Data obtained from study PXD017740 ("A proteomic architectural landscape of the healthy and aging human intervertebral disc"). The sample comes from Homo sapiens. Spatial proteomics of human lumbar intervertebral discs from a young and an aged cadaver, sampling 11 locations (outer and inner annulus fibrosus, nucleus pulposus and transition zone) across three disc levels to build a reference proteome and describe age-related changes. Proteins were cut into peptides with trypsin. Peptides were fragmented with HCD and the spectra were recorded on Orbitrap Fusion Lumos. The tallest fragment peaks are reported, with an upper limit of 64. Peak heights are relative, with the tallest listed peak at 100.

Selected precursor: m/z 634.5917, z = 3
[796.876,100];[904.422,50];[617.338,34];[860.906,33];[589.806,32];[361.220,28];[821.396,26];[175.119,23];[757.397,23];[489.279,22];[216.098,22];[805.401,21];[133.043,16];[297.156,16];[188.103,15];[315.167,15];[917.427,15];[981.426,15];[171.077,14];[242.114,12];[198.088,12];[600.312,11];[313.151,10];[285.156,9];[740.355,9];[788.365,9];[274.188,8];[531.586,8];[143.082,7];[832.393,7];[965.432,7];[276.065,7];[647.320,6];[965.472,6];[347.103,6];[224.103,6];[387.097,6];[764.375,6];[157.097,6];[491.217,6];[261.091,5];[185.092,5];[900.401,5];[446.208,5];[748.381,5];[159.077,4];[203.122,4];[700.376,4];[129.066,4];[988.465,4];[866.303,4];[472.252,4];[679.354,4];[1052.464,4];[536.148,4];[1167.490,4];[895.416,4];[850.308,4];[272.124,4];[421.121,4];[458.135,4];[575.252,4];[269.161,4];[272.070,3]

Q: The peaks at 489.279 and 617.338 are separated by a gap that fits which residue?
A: The peaks are 128.059 apart, matching glutamine (Q) with residue mass 128.059.

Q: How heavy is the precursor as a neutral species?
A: The expression (m/z − 1.00728) × 3 evaluates to 1900.753 Da.

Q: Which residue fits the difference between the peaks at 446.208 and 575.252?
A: A difference of 129.044 is observed; it matches glutamate (E), residue mass 129.043.

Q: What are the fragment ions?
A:
- 175.119: y1
- 274.188: y2
- 361.220: y3
- 489.279: y4
- 617.338: y5
- 764.375: y6
- 821.396: y7
- 981.426: y8
- 491.217: y8(2+)
- 1052.464: y9
- 1167.490: y10
- 216.098: b2
- 315.167: b3
- 446.208: b4
- 575.252: b5
- 850.308: b7
- 472.252: y4-17
- 600.312: y5-17
- 700.376: y6-64
- 757.397: y7-64
- 917.427: y8-64
- 988.465: y9-64
- 198.088: b2-18
- 297.156: b3-18
- 188.103: a2
- 347.103: int C(+57.02)DA
- 421.121: int MEC(+57.02)
- 536.148: int MEC(+57.02)D
- 133.043: imm. C(cam)

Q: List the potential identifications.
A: NTVMEC(+57.02)DAC(+57.02)GM(+15.99)QQSVR, confident, 99%

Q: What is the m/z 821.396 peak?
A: m/z 821.396 is assigned as y7, that is, the last 7 residues (GMQQSVR), charge 1+.

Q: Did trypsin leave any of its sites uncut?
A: Missed cleavages: none.

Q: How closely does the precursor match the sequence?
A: m/z (calc) = 634.5918; error = -0.2 ppm.

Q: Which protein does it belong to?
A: Cartilage oligomeric matrix protein (COMP, P49747), residues 64 to 79.